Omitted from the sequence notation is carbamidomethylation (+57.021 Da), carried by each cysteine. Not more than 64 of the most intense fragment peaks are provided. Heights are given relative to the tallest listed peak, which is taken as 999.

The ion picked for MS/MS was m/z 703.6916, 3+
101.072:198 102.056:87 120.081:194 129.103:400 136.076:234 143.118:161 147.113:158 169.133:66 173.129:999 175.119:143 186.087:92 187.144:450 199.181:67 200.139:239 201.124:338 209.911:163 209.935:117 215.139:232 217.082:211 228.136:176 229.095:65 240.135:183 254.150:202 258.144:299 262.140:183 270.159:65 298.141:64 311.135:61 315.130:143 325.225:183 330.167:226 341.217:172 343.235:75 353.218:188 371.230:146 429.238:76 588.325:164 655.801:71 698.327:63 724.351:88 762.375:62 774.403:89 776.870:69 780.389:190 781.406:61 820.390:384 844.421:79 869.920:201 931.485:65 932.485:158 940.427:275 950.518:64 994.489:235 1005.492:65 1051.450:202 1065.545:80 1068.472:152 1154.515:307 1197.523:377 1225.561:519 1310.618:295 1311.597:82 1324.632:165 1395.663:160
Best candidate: VGTLVSEIIEQCGGFKEDK
Conf.: near certain, 99%
Modified residues: only the fixed ones
Formula: C91H149N23O32S
Error: +3.3 ppm
Cleavages seen: 12 of 18
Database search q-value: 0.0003
Protein: Ion-translocating oxidoreductase complex subunit C (rnfC, Q18AZ5)
Position in protein: 304-322
Species: Clostridioides difficile
Precursor neutral mass: 2108.053 Da
Matched peaks:
101.072 198 imm Q
102.056 87 imm E
120.081 194 imm F
129.103 400 a(2)
136.076 234 ?
143.118 161 ?
147.113 158 y(1)
169.133 66 ?
173.129 999 ?
175.119 143 ?
186.087 92 ?
187.144 450 ?
199.181 67 ?
200.139 239 ?
201.124 338 ?
209.911 163 ?
209.935 117 ?
215.139 232 ?
217.082 211 ?
228.136 176 ?
229.095 65 ?
240.135 183 b(3)-H2O
254.150 202 ?
258.144 299 b(3)
262.140 183 y(2)
270.159 65 ?
298.141 64 ?
311.135 61 ?
315.130 143 ?
325.225 183 ?
330.167 226 internal-SEI
341.217 172 ?
343.235 75 a(4)
353.218 188 b(4)-H2O
371.230 146 b(4)
429.238 76 internal-LVSE
588.325 164 ?
655.801 71 y(11)^2+
698.327 63 ?
724.351 88 ?
762.375 62 y(7)-H2O
774.403 89 ?
776.870 69 y(13)^2+
780.389 190 y(7)
781.406 61 ?
820.390 384 y(14)^2+
844.421 79 ?
869.920 201 y(15)^2+
931.485 65 ?
932.485 158 ?
940.427 275 y(8)
950.518 64 ?
994.489 235 ?
1005.492 65 y(18)^2+
1051.450 202 y(9)-NH3
1065.545 80 ?
1068.472 152 y(9)
1154.515 307 ?
1197.523 377 y(10)
1225.561 519 ?
1310.618 295 y(11)
1311.597 82 ?
1324.632 165 ?
1395.663 160 ?
Looks chimeric with: TVANEAQAVACGYWHLYR (3+), giving y(1) 175.12, b(2) 201.12, y(4) 588.33, y(5) 774.40, y(7) 994.49, y(8) 1154.52, y(9) 1225.56, y(10) 1324.63, y(11) 1395.66

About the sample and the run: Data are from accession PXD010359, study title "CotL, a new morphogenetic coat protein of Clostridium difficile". This one is from Clostridioides difficile 630. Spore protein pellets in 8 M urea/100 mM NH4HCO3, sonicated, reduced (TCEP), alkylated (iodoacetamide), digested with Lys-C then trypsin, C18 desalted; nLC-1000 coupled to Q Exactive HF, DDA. Recorded for this sample: strain: 630; material: spores; extract: total spore proteins, urea 8 M. Cleavage enzyme: trypsin. Instrument and fragmentation method: Q Exactive HF, HCD.